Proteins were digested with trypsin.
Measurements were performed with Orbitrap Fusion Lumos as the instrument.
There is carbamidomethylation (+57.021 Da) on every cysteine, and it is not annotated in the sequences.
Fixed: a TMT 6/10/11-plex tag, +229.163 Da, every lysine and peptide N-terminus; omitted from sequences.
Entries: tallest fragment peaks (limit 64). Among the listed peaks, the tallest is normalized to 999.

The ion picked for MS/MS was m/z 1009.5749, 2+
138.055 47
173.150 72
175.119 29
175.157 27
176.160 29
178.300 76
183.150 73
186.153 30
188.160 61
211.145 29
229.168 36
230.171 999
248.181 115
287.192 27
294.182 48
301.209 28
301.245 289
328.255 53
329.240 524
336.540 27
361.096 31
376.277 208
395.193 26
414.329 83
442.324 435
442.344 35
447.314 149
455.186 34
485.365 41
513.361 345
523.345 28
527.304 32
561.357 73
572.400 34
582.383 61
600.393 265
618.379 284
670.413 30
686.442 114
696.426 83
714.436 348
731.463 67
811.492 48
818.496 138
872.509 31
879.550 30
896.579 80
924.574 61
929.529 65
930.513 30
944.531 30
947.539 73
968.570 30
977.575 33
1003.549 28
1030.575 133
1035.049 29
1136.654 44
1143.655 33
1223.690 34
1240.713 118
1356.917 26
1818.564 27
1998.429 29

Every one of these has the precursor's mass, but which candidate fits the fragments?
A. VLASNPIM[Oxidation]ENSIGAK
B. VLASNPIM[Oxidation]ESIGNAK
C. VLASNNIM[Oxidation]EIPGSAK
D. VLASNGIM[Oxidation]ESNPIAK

B - VLASNPIM[Oxidation]ESIGNAK. b and y ions with a match: 11 for A, 14 for B, 7 for C and 7 for D.

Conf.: 0.99
Marked peaks: 183.150 is internal PI-CO, 211.145 is internal PI, 230.171 is whole tag, 301.245 is a1, 329.240 is b1, 376.277 is y1, 414.329 is a2, 442.324 is b2, 447.314 is y2, 485.365 is a3, 513.361 is b3, 561.357 is y3, 572.400 is a4, 582.383 is b4-H2O, 600.393 is b4, 618.379 is y4, 686.442 is a5, 696.426 is b5-H2O, 714.436 is b5, 731.463 is y5, 811.492 is b6, 818.496 is y6, 896.579 is a7, 924.574 is b7, 929.529 is y7-H2O, 930.513 is y7-NH3, 947.539 is y7, 977.575 is prec-CH4SO++, 1030.575 is y8-CH4SO, 1136.654 is b9-CH4SO, 1143.655 is y9-CH4SO, 1223.690 is b10-CH4SO, 1240.713 is y10-CH4SO